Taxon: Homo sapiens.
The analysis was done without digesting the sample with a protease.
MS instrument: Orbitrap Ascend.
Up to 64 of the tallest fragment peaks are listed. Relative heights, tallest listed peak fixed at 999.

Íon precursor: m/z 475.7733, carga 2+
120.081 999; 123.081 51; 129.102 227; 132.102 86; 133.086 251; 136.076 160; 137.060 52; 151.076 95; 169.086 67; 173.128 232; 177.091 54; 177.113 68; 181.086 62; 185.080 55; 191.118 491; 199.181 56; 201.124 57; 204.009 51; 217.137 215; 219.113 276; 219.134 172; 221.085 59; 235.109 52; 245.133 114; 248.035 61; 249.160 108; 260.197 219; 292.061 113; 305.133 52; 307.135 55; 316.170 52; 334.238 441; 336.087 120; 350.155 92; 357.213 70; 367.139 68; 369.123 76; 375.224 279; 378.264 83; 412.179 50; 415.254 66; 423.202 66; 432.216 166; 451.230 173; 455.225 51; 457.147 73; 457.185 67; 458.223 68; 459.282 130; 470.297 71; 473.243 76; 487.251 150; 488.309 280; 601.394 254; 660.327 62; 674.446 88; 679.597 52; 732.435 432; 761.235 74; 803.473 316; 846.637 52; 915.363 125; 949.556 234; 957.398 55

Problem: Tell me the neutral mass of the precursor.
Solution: Evaluating 2 × (m/z − 1.00728) gives 949.532 Da.

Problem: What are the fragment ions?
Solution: 132.102 y1 +L, 260.197 y2 +K, 375.224 y3 +D, 488.309 y4 +I, 601.394 y5 +I, 732.435 y6 +M, 803.473 y7 +A, 219.113 b2 +FA, 350.155 b3 +M, 357.213 y3-H2O, 470.297 y4-H2O, 191.118 a2, 217.137 int. MI-CO, 245.133 int. MI, 316.170 int. AMI, 473.243 int. MIID, 120.081 imm F

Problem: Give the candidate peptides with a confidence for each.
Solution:
- FAMIIDKL (prob. 99%)

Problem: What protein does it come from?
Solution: Poly(rC)-binding protein 1 (PCBP1, Q15365), residues 72 to 79; number of other genes with the same peptide: 1.

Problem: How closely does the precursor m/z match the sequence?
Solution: The calculated m/z comes out at 475.7726, for an error of +1.4 ppm.